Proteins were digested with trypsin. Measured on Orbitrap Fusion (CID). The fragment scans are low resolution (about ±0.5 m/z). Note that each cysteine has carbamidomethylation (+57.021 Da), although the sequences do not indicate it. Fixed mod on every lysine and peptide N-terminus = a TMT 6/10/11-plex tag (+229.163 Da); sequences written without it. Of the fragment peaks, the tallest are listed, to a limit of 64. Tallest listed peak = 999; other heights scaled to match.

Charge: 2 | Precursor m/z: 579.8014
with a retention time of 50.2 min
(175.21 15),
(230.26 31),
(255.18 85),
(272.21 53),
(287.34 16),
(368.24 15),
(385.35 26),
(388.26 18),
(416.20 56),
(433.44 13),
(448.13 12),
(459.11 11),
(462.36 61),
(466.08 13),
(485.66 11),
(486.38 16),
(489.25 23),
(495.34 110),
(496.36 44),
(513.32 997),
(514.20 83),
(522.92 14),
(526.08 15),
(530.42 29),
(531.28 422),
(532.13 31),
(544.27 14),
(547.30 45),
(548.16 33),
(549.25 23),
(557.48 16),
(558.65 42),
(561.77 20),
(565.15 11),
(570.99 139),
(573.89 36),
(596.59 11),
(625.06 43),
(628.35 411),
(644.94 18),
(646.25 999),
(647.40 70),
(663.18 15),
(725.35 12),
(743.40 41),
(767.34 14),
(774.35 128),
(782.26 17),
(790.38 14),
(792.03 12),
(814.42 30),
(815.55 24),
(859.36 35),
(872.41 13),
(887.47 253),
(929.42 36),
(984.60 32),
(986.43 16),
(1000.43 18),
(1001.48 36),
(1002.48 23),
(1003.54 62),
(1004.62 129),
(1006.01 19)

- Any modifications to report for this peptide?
  No reportable modification.

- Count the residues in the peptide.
  The peptide is 8 residues long.

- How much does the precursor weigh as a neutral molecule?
  1157.588 Da, from (m/z − 1.00728) × 2.

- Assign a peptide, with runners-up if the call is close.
  GEDDQLPR (99%)

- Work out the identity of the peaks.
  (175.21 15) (none),
(230.26 31) (none),
(255.18 85) (y2-17),
(272.21 53) (y2),
(287.34 16) (none),
(368.24 15) (none),
(385.35 26) (y3),
(388.26 18) (none),
(416.20 56) (b2),
(433.44 13) (none),
(448.13 12) (none),
(459.11 11) (none),
(462.36 61) (none),
(466.08 13) (none),
(485.66 11) (none),
(486.38 16) (none),
(489.25 23) (none),
(495.34 110) (y4-18),
(496.36 44) (none),
(513.32 997) (y4),
(514.20 83) (y4 13C),
(522.92 14) (none),
(526.08 15) (none),
(530.42 29) (none),
(531.28 422) (b3),
(532.13 31) (b3 13C),
(544.27 14) (none),
(547.30 45) (none),
(548.16 33) (none),
(549.25 23) (none),
(557.48 16) (none),
(558.65 42) (none),
(561.77 20) (none),
(565.15 11) (none),
(570.99 139) (precursor-18(2+)),
(573.89 36) (none),
(596.59 11) (none),
(625.06 43) (none),
(628.35 411) (y5),
(644.94 18) (none),
(646.25 999) (b4),
(647.40 70) (b4 13C),
(663.18 15) (none),
(725.35 12) (none),
(743.40 41) (y6),
(767.34 14) (none),
(774.35 128) (b5),
(782.26 17) (none),
(790.38 14) (none),
(792.03 12) (none),
(814.42 30) (none),
(815.55 24) (none),
(859.36 35) (a6),
(872.41 13) (none),
(887.47 253) (b6),
(929.42 36) (none),
(984.60 32) (b7),
(986.43 16) (none),
(1000.43 18) (none),
(1001.48 36) (none),
(1002.48 23) (none),
(1003.54 62) (none),
(1004.62 129) (none),
(1006.01 19) (none)

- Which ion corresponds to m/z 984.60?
  Peak m/z 984.60 -> b7: the first 7 residues (GEDDQLP), charge 1+.

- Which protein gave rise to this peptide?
  Uncharacterized protein (PAPYR_7800, A0ABQ8UHS6), residues 13 to 20.

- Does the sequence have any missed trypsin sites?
  None were missed.

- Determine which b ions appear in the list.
  b2, b3, b4, b5, b6 and b7.